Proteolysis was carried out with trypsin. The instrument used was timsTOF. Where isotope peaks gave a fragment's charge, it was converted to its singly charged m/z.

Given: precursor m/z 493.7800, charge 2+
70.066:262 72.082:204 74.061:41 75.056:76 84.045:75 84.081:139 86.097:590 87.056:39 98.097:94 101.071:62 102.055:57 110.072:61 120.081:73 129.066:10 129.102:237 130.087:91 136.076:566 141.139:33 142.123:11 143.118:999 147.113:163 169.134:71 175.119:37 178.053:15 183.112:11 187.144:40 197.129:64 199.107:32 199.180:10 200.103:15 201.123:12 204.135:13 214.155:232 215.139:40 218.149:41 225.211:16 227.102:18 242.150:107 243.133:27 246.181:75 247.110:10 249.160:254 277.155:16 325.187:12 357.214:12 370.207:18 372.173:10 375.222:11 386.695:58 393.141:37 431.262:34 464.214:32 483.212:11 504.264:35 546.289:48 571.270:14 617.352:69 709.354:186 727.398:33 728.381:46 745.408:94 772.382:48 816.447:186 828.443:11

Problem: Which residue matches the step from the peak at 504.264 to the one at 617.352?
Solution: The gap equals 113.088 and corresponds to leucine or isoleucine (L/I), which has a residue mass of 113.084.

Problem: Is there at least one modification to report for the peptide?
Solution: Yes, list carbamidomethylation on the N-terminus.

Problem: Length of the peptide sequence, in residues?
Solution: Residue count: 8.

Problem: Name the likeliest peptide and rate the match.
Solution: [Carbamidomethyl]-IAQLEEVK
Confidence in the match: fairly confident, 85%
Not ruled out: none

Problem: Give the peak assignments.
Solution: 147.11 = y(1), 246.18 = y(2), 375.22 = y(3), 504.26 = y(4), 617.35 = y(5), 745.41 = y(6), 816.45 = y(7), 242.15 = b(2), 370.21 = b(3), 129.10 = y(1)-H2O, 130.09 = y(1)-NH3, 357.21 = y(3)-H2O, 727.40 = y(6)-H2O, 728.38 = y(6)-NH3, 143.12 = a(1), 214.16 = a(2), 200.10 = internal AQ, 215.14 = internal LE-CO, 243.13 = internal LE, 372.17 = internal LEE, 72.08 = immonium V, 84.05 = immonium E-H2O, 84.08 = immonium K-NH3, 86.10 = immonium L/I, 101.07 = immonium Q, 102.06 = immonium E

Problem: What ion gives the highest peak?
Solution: m/z 143.118 is due to a(1), that is, the first residue (I), charge 1+, minus CO.

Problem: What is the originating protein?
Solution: ATP synthase peripheral stalk subunit b, mitochondrial (Atp5pb, Q9CQQ7), residues 132 to 139.

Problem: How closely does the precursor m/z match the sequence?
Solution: The calculated m/z equals 493.7795; accordingly, the error equals +1.0 ppm.